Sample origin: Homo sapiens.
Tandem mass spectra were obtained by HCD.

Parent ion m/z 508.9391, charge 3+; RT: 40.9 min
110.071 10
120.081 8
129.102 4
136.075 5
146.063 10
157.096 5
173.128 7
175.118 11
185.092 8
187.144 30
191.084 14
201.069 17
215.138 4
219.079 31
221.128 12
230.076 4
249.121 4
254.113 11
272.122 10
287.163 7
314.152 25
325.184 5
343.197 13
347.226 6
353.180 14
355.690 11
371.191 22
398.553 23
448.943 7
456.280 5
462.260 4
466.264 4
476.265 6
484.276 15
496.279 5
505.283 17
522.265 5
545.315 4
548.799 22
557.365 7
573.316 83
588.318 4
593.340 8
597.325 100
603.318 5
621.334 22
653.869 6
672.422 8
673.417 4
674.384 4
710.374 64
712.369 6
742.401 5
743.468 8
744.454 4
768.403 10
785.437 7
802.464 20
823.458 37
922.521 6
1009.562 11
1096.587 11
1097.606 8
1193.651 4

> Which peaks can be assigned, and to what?
110.071 immonium H
157.096 internal-PS-CO
175.118 y1
185.092 internal-PS
191.084 a2
201.069 b2-H2O
219.079 b2
254.113 internal-PSS-H2O
272.122 internal-PSS
287.163 y5(2+)
314.152 b3-H2O
355.690 y6(2+)
371.191 internal-PSSV
398.553 y11(3+)
476.265 y4
484.276 internal-PSSVI
496.279 y9-H2O(2+)
505.283 y9(2+)
548.799 y10(2+)
573.316 y5
588.318 y11-H2O(2+)
597.325 y11(2+)
621.334 internal-PSSVIH
653.869 y12(2+)
710.374 y6
823.458 y7
922.521 y8
1009.562 y9
1096.587 y10
1193.651 y11

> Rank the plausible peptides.
MSIPSSVIHPAMVR, 0.99